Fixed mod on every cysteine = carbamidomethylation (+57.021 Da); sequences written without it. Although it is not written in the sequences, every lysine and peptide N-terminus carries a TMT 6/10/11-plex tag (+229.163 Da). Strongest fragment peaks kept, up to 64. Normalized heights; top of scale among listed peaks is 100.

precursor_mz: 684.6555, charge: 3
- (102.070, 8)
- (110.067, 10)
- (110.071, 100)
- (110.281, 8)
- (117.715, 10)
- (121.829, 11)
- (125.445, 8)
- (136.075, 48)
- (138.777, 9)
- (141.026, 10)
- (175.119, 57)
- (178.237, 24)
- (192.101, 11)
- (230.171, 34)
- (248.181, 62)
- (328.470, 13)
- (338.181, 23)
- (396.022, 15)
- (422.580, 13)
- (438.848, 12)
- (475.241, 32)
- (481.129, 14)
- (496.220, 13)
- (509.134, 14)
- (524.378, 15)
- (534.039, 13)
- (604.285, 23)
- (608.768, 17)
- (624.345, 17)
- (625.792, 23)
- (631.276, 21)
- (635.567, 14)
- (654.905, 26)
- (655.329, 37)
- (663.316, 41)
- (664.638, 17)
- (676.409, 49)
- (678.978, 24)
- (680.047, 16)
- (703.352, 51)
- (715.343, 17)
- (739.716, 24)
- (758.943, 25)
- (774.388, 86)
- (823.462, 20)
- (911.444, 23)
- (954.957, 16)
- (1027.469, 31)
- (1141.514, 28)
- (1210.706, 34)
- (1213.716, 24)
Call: YFDGSGGNNHAVEHYR (99%)
Mods: only the fixed ones
Chemical formula: C87[13C]4H127N26[15N]O28
Theoretical neutral mass: 2050.9448 Da
Matched intensity: 48%
Bonds covered: 9 of 15
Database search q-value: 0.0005
Protein match: Triosephosphate isomerase (USP5, A0ABI7XRR2)
Protein positions: 256-271
Organism: Felis catus
Observed mass: 2050.945 Da
Ion assignments: immonium H (110.071), y6 (774.388), y1 (175.119), y5 (703.352), immonium Y (136.075), b3 (655.329), intact tag (230.171), y3 (475.241), b8 (1027.469), b9 (1141.514), parent-NH3^3 (678.978), y2 (338.181), y7 (911.444), y4 (604.285), b10-NH3^2 (631.276)

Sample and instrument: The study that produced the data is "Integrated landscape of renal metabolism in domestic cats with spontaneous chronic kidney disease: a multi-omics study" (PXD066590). Organism of origin: Felis catus. Sample details: material: kidney medulla. Cleaved with trypsin. The spectra were recorded on Orbitrap Fusion Lumos.